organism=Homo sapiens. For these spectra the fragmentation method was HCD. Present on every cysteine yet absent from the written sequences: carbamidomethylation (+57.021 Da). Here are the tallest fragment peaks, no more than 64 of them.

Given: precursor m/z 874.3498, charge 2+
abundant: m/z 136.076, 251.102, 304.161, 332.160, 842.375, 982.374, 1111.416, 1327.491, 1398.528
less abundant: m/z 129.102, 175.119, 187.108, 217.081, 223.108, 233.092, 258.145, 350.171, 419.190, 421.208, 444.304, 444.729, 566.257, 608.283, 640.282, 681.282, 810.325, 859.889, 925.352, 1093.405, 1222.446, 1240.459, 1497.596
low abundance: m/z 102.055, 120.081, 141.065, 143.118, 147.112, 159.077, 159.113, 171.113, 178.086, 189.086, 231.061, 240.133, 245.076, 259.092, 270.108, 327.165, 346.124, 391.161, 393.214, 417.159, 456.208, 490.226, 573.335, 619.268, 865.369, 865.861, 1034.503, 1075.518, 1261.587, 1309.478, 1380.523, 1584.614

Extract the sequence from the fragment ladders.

The precursor ion at m/z 874.3498 carries charge 2+, so its neutral mass is 1746.685 Da.

y series, read from the C-terminus, starting from water plus a proton (19.018):
y1 175.119: +156.101 = R
y2 304.161: +129.042 = E
y3 419.190: +115.029 = D
y4 566.257: +147.067 = F
y5 681.282: +115.025 = D
y6 810.325: +129.043 = E
y7 925.352: +115.027 = D
y8 982.374: +57.022 = G
y9 1111.416: +129.042 = E
y10 1240.459: +129.043 = E
y11 1327.491: +87.032 = S
y12 1398.528: +71.037 = A
y13 1497.596: +99.068 = V
From the last y ion up to MH+: 250.10 = maybe S + Y; order not shown

For the b series, read from the N-terminus and start from a proton (1.007):
b2 251.102: +250.095 = maybe S + Y; order not shown
b3 350.171: +99.069 = V
b4 421.208: +71.037 = A

So far the sequence reads <gap 250.095>VASEEGDEDFDER, with masses in place of the unread parts.

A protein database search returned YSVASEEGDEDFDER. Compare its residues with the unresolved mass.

250.095: YS, 250.095 by calculation
The peptide's calculated mass is 1746.686 Da.

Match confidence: near certain, 99%
What each peak is:
  175.12 y1 +R
  304.16 y2 +E
  419.19 y3 +D
  566.26 y4 +F
  681.28 y5 +D
  810.33 y6 +E
  925.35 y7 +D
  982.37 y8 +G
  1111.42 y9 +E
  1240.46 y10 +E
  1327.49 y11 +S
  1398.53 y12 +A
  1497.60 y13 +V
  251.10 b2 +YS
  350.17 b3 +V
  421.21 b4 +A
  1093.41 y9-H2O
  1222.45 y10-H2O
  1309.48 y11-H2O
  1380.52 y12-H2O
  233.09 b2-H2O
  332.16 b3-H2O
  490.23 b5-H2O
  619.27 b6-H2O
  223.11 a2
  393.21 a4
  141.07 internal AS-H2O
  143.12 internal VA-CO
  159.08 internal AS
  159.11 internal SV-CO
  171.11 internal VA
  187.11 internal SV
  189.09 internal SE-CO
  217.08 internal SE
  240.13 internal SVA-H2O
  245.08 internal DE
  258.15 internal SVA
  259.09 internal EE
  346.12 internal SEE
  417.16 internal ASEE
  102.06 Imm-E
  120.08 Imm-F
  136.08 Imm-Y